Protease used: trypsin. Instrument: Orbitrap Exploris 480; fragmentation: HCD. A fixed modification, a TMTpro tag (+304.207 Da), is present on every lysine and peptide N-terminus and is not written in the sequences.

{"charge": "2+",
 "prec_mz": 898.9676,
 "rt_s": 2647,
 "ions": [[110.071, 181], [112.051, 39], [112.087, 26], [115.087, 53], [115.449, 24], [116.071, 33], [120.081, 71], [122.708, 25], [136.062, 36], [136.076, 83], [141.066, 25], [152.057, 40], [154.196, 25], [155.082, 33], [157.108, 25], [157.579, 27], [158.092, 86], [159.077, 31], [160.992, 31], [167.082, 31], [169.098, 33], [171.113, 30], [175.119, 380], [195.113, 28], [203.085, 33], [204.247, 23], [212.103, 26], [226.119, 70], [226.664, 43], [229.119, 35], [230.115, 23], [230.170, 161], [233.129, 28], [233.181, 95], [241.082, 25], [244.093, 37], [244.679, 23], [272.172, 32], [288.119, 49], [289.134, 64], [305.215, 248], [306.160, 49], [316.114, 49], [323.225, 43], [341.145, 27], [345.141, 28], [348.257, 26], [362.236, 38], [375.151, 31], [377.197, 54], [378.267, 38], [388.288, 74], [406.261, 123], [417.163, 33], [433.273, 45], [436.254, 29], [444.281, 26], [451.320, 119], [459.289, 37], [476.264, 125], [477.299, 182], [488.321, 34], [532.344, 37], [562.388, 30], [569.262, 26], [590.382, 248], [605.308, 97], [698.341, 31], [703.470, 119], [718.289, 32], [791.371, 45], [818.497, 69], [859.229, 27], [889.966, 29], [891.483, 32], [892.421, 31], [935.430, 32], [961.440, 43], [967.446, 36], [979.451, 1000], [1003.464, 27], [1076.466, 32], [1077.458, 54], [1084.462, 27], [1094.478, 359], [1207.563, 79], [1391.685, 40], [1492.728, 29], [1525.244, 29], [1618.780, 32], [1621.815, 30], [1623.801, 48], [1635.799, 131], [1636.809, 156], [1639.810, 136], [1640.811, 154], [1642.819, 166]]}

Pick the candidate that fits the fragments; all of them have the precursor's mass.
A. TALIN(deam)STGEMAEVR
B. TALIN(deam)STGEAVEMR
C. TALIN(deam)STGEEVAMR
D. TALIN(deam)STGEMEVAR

Candidate C. Counting the matched b and y ions gives 13 for A, 14 for B, 16 for C and 13 for D.

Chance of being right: 0.99
Peaks accounted for: 112.087 [imm R-NH3], 141.066 [internal-TG-H2O], 157.108 [y1-H2O], 158.092 [y1-NH3], 159.077 [internal-TG], 171.113 [internal-VA], 175.119 [y1], 203.085 [internal-AM], 229.119 [internal-IN(deam)], 288.119 [internal-TGE], 289.134 [y2-NH3], 305.215 [tag ion], 306.160 [y2], 316.114 [internal-GEE], 375.151 [internal-STGE], 377.197 [y3], 378.267 [a1], 406.261 [b1], 417.163 [internal-TGEE], 459.289 [b2-H2O], 476.264 [y4], 477.299 [b2], 562.388 [a3], 590.382 [b3], 605.308 [y5], 703.470 [b4], 791.371 [y7], 818.497 [b5], 889.966 [p-H2O++], 892.421 [y8], 961.440 [y9-H2O], 979.451 [y9], 1076.466 [y10-H2O], 1077.458 [y10-NH3], 1094.478 [y10], 1207.563 [y11], 1391.685 [y13]